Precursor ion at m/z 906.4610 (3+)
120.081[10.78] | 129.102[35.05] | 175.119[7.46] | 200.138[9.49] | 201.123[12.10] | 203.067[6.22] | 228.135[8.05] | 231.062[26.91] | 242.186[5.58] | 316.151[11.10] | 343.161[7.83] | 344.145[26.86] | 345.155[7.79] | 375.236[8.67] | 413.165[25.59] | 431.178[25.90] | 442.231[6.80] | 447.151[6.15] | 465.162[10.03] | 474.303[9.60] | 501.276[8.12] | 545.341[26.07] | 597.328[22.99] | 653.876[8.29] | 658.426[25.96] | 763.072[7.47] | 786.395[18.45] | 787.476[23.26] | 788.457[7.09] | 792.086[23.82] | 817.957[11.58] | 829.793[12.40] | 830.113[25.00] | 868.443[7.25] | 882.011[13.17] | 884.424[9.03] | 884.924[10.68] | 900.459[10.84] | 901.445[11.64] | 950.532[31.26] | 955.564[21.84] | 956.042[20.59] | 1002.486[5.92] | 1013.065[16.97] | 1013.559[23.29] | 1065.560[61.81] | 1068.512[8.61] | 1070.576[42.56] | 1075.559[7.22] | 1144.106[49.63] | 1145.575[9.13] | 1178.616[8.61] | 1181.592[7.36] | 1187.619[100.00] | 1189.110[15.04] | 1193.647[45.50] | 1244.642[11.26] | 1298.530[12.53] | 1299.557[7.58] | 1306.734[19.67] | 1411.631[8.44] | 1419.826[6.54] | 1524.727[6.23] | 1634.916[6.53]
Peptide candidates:
- DDISFDDFKSQIIKDYEIAVLSR [0.99]
PTMs: none
Theoretical neutral mass: 2716.3596 Da
Precursor mass error: +0.6 ppm
Intensity explained: 72%
Backbone bonds with an ion: 18 of 22
Protein match: 3-methyl-2-oxobutanoate dehydrogenase (2-methylpropanoyl-transferring) (Celly_2779, F0RB19)
Position in protein: 9-31
Neutral mass: 2716.361 Da
Explained peaks: {"1187.619": "y20(2+)", "1065.560": "y9", "1144.106": "y19(2+)", "1193.647": "y10", "1070.576": "y18(2+)", "950.532": "y8", "231.062": "b2", "344.145": "b3", "545.341": "y5", "658.426": "y6", "431.178": "b4", "413.165": "b4-18", "792.086": "y20(3+)", "1013.559": "y17(2+) 13C", "787.476": "y7", "597.328": "y10(2+)", "1306.734": "y11", "1013.065": "y17(2+)", "882.011": "y15(2+)", "201.123": "int IS", "817.957": "y14(2+)", "316.151": "a3", "900.459": "p-18(3+)", "120.081": "imm(F)", "884.924": "b15(2+) 13C", "465.162": "int SFDD", "474.303": "y4", "884.424": "b15(2+)", "375.236": "y3", "1178.616": "y20-18(2+)", "1411.631": "b12", "653.876": "y11(2+)", "175.119": "y1", "1419.826": "y12", "1634.916": "y14", "1524.727": "b13", "203.067": "a2", "242.186": "int IK"}

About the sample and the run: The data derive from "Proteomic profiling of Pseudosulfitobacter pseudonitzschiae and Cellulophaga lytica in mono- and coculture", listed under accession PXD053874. The study covers Cellulophaga lytica and Pseudosulfitobacter pseudonitzschiae. The sample: material: cells from agar colonies; medium: RMAR agar (1.2% agar). Digestion of the proteins employed trypsin. Recorded with HCD fragmentation (instrument: Orbitrap Exploris 480).